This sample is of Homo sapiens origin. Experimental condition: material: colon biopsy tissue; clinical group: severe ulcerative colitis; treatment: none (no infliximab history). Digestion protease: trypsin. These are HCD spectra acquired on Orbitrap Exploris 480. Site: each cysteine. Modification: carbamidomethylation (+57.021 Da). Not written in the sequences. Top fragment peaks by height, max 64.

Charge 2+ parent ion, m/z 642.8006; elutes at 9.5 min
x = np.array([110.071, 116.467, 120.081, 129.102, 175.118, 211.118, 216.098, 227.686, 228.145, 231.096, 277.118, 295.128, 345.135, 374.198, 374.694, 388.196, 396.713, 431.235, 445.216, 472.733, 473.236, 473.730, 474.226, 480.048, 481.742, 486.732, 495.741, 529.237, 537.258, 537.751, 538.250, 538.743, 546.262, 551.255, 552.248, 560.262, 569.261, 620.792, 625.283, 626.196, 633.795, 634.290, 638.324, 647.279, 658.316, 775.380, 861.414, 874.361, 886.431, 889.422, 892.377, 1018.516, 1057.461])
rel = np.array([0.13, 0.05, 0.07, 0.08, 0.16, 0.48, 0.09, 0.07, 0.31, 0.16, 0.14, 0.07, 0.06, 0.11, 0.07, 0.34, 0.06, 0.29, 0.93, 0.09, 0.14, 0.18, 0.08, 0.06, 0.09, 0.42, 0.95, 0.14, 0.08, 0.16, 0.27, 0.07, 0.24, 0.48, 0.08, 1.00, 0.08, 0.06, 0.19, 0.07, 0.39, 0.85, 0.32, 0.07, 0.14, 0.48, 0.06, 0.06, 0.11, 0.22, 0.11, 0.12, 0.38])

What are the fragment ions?
110.071 → immonium H
120.081 → immonium F
211.118 → b2-NH3
216.098 → int. NT
228.145 → b2
231.096 → int. TE
277.118 → y2-H2O
295.128 → y2
388.196 → b7 2+
445.216 → b8 2+
486.732 → b9-H2O 2+
495.741 → b9 2+
529.237 → y9 2+
551.255 → b10-H2O 2+
560.262 → b10 2+
633.795 → prec-H2O 2+
634.290 → prec-NH3 2+
638.324 → b6
647.279 → y5
775.380 → b7
889.422 → b8
1057.461 → y9

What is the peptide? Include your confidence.
ARPPSEHNTEF (99%)

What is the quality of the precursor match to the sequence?
Against the calculated m/z of 642.8020, the error is -2.2 ppm.

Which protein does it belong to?
Unconventional myosin-If (MYO1F, O00160), residues 997 to 1007.

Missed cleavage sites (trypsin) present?
No.

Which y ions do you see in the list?
y2, y5 and y9.